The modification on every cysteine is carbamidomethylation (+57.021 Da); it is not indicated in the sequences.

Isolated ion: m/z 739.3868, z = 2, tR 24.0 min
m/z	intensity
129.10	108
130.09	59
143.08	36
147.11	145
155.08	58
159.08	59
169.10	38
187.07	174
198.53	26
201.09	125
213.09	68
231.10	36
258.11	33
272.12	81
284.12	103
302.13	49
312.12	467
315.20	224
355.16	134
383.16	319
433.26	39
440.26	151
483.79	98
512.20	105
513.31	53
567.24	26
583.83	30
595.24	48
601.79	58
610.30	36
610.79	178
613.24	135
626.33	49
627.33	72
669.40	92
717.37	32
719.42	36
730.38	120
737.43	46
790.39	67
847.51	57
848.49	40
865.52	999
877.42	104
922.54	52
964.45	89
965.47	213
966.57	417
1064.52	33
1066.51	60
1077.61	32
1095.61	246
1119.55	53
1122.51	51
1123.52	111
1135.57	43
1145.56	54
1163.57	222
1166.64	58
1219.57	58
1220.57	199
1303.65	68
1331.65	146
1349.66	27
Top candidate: (-18.01)-EEAAETPVRPTPAK
Chance of being right: 75%
Identified fragments: 147.11 = y1 +K; 315.20 = y3 +PA; 513.31 = y5 +PT; 669.40 = y6 +R; 865.52 = y8 +PV; 433.26 = y8 2+; 966.57 = y9 +T; 483.79 = y9 2+; 1095.61 = y10 +E; 583.83 = y11 2+ +A; 312.12 = b3 +(-18.01)-EEA; 383.16 = b4 +A; 512.20 = b5 +E; 613.24 = b6 +T; 965.47 = b9 +PVR; 1163.57 = b11 +PT; 1331.65 = b13 +PA; 129.10 = y1-H2O; 130.09 = y1-NH3; 847.51 = y8-H2O; 848.49 = y8-NH3; 595.24 = b6-H2O; 1145.56 = b11-H2O; 213.09 = a2; 284.12 = a3; 355.16 = a4; 1135.57 = a11; 730.38 = parent-H2O 2+; 143.08 = int AA; 169.10 = int PA; 201.09 = int EA; 231.10 = int ET; 272.12 = int EAA; 302.13 = int AET

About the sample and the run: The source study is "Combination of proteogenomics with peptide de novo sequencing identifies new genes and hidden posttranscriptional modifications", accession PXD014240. The sample originates from Sordaria macrospora. Conditions of this sample: strain: R19027 (wild type); genotype: wild type; genome: PRJNA391581; material: mycelium; time: 7 days; medium: BMM liquid medium; method: trypsin digestion, pH 8. The protein sample was treated with trypsin for digestion.